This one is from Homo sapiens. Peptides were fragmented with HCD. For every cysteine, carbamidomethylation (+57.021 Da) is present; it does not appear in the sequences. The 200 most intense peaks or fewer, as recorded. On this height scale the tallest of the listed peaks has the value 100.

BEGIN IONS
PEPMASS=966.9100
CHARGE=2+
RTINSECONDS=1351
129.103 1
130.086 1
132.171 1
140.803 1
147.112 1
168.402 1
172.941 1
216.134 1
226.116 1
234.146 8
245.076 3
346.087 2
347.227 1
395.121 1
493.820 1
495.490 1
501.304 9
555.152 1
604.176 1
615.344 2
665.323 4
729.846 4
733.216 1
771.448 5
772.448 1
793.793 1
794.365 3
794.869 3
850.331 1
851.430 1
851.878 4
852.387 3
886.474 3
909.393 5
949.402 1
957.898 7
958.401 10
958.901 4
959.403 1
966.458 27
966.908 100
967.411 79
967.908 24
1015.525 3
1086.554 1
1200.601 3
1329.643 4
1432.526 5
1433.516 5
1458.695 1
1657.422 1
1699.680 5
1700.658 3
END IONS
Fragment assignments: y1 (147.112), y2 (234.146), y3 (347.227), y5 (501.304), y6 (615.344), y7 (771.448), y8 (886.474), y9 (1015.525), y10 (1086.554), y11 (1200.601), y12 (1329.643), y12++ (665.323), y13 (1458.695), y13++ (729.846), y14++ (794.365), y15++ (851.878), y16++ (909.393), b3 (346.087), b5 (604.176), b6 (733.216), b12 (1432.526), b14++ (793.793), b15 (1699.680), b15++ (850.331), y1-H2O (129.103), y1-NH3 (130.086), y2-H2O (216.134), parent-H2O++ (957.898), parent-NH3++ (958.401), parent++ (966.908), int. DE (245.076), y7 iso1 (772.448), y14++ iso1 (794.869), y15++ iso1 (852.387), parent-NH3++ iso1 (958.901), parent-NH3++ iso2 (959.403), parent++ iso1 (967.411), parent++ iso2 (967.908)
Interpretation: DDDEEENAEDRNPGLSK
P(correct): 0.99
Mods: none; Formula: C75H117N23O37; Precursor mass error: +3.8 ppm; Explained intensity: 88%; Protein: E3 ubiquitin-protein ligase RNF34 (RNF34, Q969K3); Taxon: Homo sapiens; Precursor neutral mass: 1931.805 Da